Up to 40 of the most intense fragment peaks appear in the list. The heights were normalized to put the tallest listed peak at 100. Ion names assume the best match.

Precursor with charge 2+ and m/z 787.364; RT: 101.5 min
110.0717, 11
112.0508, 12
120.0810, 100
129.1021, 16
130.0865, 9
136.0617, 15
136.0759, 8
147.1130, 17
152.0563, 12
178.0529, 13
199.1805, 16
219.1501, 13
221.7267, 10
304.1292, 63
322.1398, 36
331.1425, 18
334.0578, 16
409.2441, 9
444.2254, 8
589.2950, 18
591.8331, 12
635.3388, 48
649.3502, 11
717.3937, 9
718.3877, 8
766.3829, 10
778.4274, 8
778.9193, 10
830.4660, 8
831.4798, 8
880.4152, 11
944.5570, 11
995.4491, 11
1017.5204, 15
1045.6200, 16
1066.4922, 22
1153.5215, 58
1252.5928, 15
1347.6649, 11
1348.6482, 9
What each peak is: y1 (147.1130) | y3 (409.2441) | y5 (635.3388) | y6 (766.3829) | y7 (880.4152) | y8 (995.4491) | y9 (1066.4922) | y10 (1153.5215) | y11 (1252.5928) | b3 (322.1398) | y1-18 (129.1021) | y1-17 (130.0865) | b3-18 (304.1292) | imm. F (120.0810) | imm. Y (136.0759)
Sequence: SSFVSADNMPEYVK
Probability: 99%
Also possible: nothing close
Modifications: none; Calculated mass: 1572.7130 Da; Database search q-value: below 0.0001; Protein match: Monofunctional glycosyltransferase (mgt, Q99T05); Residues: 80-93

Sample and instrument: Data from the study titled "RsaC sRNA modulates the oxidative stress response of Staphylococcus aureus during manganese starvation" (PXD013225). The sample was prepared from Staphylococcus aureus. Experimental condition: material: cytoplasmic proteins; method: label-free nanoLC-MS/MS. The protein sample was treated with trypsin for digestion.